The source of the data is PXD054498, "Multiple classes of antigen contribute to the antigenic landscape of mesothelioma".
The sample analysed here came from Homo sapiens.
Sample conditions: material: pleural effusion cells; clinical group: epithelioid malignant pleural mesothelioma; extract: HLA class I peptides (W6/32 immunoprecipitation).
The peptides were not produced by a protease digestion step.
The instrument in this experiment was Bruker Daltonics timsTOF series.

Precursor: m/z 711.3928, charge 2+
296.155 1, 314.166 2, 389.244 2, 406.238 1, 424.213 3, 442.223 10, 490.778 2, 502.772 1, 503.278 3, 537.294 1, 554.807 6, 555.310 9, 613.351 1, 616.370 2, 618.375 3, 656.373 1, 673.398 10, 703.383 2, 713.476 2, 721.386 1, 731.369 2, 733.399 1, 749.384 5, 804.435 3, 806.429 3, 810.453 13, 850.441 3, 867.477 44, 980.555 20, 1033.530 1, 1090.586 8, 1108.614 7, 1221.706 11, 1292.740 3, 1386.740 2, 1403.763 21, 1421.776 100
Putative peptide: EAIQIGHGNIITR, 99%
Modifications: none | Calculated mass: 1420.7787 Da | Error: -5.4 ppm | Matched intensity: 87% | Protein: Z-DNA-binding protein 1 (ZBP1, Q9H171) | Position in protein: 204-216 | Order not fixed by the main ion series: N9-I10, I11-R13
Interpreted peaks: 296.155 (b3-H2O); 314.166 (b3); 389.244 (y3); 424.213 (b4-H2O); 442.223 (b4); 490.778 (y9++); 537.294 (b5-H2O); 554.807 (y10++); 555.310 (b5); 616.370 (y5); 656.373 (y6-NH3); 673.398 (y6); 721.386 (a7); 731.369 (b7-H2O); 749.384 (b7); 806.429 (b8); 810.453 (y7); 850.441 (y8-NH3); 867.477 (y8); 980.555 (y9); 1033.530 (b10); 1090.586 (y10-H2O); 1108.614 (y10); 1221.706 (y11); 1292.740 (y12); 1421.776 (precursor)